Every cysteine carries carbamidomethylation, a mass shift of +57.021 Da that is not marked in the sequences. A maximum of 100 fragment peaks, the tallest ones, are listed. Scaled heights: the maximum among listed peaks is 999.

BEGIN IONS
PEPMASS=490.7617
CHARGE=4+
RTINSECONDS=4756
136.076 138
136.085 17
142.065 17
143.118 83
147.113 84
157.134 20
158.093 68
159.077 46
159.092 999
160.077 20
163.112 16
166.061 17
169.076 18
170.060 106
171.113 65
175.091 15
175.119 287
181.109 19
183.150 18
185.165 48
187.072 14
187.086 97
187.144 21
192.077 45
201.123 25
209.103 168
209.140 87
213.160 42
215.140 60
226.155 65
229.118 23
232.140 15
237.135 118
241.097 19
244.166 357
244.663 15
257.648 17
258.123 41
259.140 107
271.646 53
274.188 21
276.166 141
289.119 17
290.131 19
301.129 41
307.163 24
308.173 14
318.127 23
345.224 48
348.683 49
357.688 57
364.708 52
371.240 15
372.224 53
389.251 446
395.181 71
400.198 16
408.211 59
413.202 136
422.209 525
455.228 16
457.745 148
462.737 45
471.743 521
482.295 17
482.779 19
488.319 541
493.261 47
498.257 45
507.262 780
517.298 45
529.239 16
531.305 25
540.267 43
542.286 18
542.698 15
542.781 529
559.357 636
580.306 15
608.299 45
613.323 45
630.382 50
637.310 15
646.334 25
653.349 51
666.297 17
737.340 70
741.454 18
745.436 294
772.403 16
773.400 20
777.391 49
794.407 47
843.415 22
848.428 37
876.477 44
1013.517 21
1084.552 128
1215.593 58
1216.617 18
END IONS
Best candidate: HVAPHATEVAAMWAVLTR
Confidence: 0.99
Modifications: none
Calculated mass: 1959.0149 Da
Precursor error: +1.4 ppm
Backbone bonds with an ion: 15 of 17
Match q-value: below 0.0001
Protein's organism: Myxococcus xanthus
Ions assigned: 143.118: internal VA-CO, 158.093: y1-NH3, 159.092: imm W, 171.113: internal VA, 175.119: y1, 181.109: internal HA-CO, 185.165: internal VL-CO, 187.144: internal LT-CO, 201.123: internal EV-CO, 209.103: internal HA, 209.140: a2, 213.160: internal VL, 215.140: internal LT, 229.118: internal EV, 237.135: b2, 244.663: y4²⁺, 258.123: internal WA, 259.140: y2-NH3, 271.646: b5²⁺, 276.166: y2, 290.131: internal MW-CO, 307.163: b6²⁺, 308.173: b3, 318.127: internal MW, 348.683: b7-H2O²⁺, 357.688: b7²⁺, 364.708: y6-NH3²⁺, 371.240: y3-H2O, 372.224: y3-NH3, 389.251: y3, 413.202: b8-H2O²⁺, 422.209: b8²⁺, 462.737: b9-H2O²⁺, 471.743: b9²⁺, 488.319: y4, 498.257: b10-H2O²⁺, 507.262: b10²⁺, 542.286: b5, 542.781: b11²⁺, 559.357: y5, 608.299: b12²⁺, 613.323: b6, 745.436: y6, 777.391: b15-H2O²⁺, 843.415: b8, 876.477: y7, 1013.517: b10, 1084.552: b11, 1215.593: b12

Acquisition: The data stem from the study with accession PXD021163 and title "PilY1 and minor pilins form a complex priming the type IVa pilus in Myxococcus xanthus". The sample originates from Myxococcus xanthus DK 1622. Sample details: strain: DK1622 derivative. Proteins were proteolysed with trypsin. Spectra were acquired on Q Exactive.